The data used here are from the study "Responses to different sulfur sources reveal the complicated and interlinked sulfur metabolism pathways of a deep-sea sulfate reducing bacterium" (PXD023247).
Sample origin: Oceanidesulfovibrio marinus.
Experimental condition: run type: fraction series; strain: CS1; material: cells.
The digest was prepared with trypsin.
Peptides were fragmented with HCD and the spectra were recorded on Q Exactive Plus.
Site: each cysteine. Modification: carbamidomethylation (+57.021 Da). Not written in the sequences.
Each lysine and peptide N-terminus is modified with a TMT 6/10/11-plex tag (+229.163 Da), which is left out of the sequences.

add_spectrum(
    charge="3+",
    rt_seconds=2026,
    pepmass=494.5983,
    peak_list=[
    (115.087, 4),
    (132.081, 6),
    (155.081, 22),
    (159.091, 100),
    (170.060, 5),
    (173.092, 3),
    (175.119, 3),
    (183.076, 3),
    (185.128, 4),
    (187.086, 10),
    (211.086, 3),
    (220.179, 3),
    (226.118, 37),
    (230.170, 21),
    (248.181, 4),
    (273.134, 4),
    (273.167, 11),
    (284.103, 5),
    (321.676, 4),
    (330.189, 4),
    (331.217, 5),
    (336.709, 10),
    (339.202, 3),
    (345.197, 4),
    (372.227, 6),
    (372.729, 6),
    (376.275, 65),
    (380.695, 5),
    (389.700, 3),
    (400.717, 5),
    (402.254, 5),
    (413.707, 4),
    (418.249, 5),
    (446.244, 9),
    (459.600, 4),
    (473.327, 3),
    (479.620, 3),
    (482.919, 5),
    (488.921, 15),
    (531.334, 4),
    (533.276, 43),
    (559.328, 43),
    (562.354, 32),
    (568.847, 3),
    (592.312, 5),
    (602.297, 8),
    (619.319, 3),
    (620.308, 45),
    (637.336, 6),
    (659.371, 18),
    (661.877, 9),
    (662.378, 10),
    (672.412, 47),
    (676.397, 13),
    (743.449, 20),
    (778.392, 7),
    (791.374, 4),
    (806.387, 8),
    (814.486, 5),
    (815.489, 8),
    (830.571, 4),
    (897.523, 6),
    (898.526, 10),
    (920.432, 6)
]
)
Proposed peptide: TSDSWNWK (99%)
Chemical formula: C62[13C]8H102N14[15N]2O19; Error: +1.0 ppm; Bonds covered: 7 of 7; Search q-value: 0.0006; From protein: HU family DNA-binding protein (DQK91_09315, A0A6P1ZGJ5); Location: 92-99; Measured neutral mass: 1480.773 Da; Residues whose order the peaks leave open: none
Explained peaks:
- imm. W, 159.091
- y1+, 376.275
- b4+, 620.308
- b3+, 533.276
- y2+, 562.354
- cleaved tag, 230.170
- y3-NH3+, 659.371
- prec-NH3+++, 488.921
- y3+, 676.397
- y2-NH3++, 273.167
- b4-H2O+, 602.297
- b5+, 806.387
- a5+, 778.392
- b6+, 920.432
- b1+, 331.217
- a4+, 592.312
- b2+, 418.249
- y3-NH3++, 330.189